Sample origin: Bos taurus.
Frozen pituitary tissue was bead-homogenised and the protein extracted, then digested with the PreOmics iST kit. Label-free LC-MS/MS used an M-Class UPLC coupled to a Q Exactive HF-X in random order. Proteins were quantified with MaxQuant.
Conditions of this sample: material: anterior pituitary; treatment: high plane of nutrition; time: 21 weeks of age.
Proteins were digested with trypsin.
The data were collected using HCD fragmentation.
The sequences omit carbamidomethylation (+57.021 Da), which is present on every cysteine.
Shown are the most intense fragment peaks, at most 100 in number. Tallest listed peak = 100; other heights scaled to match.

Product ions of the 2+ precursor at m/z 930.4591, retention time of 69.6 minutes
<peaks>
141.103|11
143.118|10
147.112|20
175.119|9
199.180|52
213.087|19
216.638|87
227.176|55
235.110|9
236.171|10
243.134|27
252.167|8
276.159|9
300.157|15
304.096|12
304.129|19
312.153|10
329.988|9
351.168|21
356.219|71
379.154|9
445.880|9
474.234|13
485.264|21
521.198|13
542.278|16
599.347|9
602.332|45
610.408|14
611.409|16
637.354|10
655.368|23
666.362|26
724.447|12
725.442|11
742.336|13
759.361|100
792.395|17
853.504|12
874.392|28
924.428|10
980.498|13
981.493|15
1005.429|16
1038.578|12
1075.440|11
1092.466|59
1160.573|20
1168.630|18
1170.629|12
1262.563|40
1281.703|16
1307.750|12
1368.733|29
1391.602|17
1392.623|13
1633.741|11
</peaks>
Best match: LLELEGISMDPSNENAK
Estimated confidence: confident
Modifications: none; Molecular formula: C78H130N20O30S; Calculated monoisotopic mass: 1858.8982 Da; Precursor error: +2.9 ppm; Intensity explained: 50%; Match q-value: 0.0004; Neutral mass: 1858.904 Da; Residues whose order the peaks leave open: P11-A16
Peak annotations: y1 147.112; a2 199.180; internal DP 213.087; b2 227.176; internal LE 243.134; internal LEG 300.157; b3 356.219; internal LELE 485.264; b6-H2O 637.354; b6 655.368; y7-NH3 742.336; y7 759.361; y8 874.392; y9 1005.429; y10-NH3 1075.440; y10 1092.466; y12 1262.563; y13 1391.602; y15 1633.741